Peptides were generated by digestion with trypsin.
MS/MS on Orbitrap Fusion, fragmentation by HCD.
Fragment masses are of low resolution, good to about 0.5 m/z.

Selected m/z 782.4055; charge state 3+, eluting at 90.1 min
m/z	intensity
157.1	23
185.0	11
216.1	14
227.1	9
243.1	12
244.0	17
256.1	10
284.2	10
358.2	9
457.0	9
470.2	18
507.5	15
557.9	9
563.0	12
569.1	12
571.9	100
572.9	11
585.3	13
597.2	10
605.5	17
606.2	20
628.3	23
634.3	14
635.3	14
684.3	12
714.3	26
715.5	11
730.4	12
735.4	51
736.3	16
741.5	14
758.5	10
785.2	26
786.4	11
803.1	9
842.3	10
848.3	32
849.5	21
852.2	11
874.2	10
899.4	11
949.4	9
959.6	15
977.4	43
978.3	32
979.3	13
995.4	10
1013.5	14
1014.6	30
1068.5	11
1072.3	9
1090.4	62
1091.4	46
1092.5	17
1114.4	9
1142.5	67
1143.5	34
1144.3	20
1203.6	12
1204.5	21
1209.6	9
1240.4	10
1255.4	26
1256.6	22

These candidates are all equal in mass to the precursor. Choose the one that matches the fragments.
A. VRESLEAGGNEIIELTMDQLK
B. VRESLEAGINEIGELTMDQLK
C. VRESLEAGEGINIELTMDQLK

Chosen: A (VRESLEAGGNEIIELTMDQLK). b and y ions that find a matching peak: 19 for A, 10 for B and 14 for C.

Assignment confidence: confident
Annotation:
mz,ion
634.3,y5
735.4,y6
848.3,y7
977.4,y8
1090.4,y9
1203.6,y10
256.1,b2
585.3,b5
714.3,b6
785.2,b7
842.3,b8
899.4,b9
1013.5,b10
1142.5,b11
571.9,b11^2+
628.3,b12^2+
995.4,b10-18
715.5,b6 isotope
736.3,y6 isotope
849.5,y7 isotope
978.3,y8 isotope
1091.4,y9 isotope
1143.5,b11 isotope